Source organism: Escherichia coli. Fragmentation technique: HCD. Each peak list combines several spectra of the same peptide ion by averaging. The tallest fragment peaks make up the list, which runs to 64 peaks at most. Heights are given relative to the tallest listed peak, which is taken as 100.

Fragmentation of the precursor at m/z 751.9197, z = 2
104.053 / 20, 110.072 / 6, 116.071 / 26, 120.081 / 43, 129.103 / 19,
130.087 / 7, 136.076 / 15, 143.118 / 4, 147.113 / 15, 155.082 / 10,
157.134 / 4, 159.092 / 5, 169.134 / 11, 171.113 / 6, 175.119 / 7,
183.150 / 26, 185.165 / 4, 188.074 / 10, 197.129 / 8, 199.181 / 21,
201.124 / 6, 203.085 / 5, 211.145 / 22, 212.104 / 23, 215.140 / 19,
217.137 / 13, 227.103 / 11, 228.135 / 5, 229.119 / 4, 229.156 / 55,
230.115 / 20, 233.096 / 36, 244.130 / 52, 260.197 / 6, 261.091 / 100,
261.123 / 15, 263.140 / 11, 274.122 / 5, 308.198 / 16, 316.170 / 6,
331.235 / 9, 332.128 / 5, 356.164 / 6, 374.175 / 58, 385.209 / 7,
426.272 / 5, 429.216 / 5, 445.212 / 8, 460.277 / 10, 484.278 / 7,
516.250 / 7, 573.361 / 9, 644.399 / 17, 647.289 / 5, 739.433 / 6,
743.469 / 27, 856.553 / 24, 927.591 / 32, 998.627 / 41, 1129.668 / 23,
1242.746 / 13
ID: MELMAAIVALEALK - 0.99
PTMs: none
Formula: C67H119N15O19S2
Calculated monoisotopic mass: 1501.8248 Da
Species: Escherichia coli
Order not fixed by the main ion series: M1-E2
Ions assigned:
| m/z | ion |
|---|---|
| 104.053 | immonium M |
| 129.103 | y1-H2O |
| 130.087 | y1-NH3 |
| 143.118 | int(VA-CO) |
| 147.113 | y1 |
| 171.113 | int(VA) |
| 203.085 | int(MA) |
| 233.096 | a2 |
| 260.197 | y2 |
| 261.091 | b2 |
| 274.122 | int(MAA) |
| 316.170 | int(LMA) |
| 331.235 | y3 |
| 356.164 | b3-H2O |
| 374.175 | b3 |
| 385.209 | int(ALEA) |
| 445.212 | int(ELMA) |
| 460.277 | y4 |
| 573.361 | y5 |
| 644.399 | y6 |
| 647.289 | b6 |
| 743.469 | y7 |
| 856.553 | y8 |
| 927.591 | y9 |
| 998.627 | y10 |
| 1129.668 | y11 |
| 1242.746 | y12 |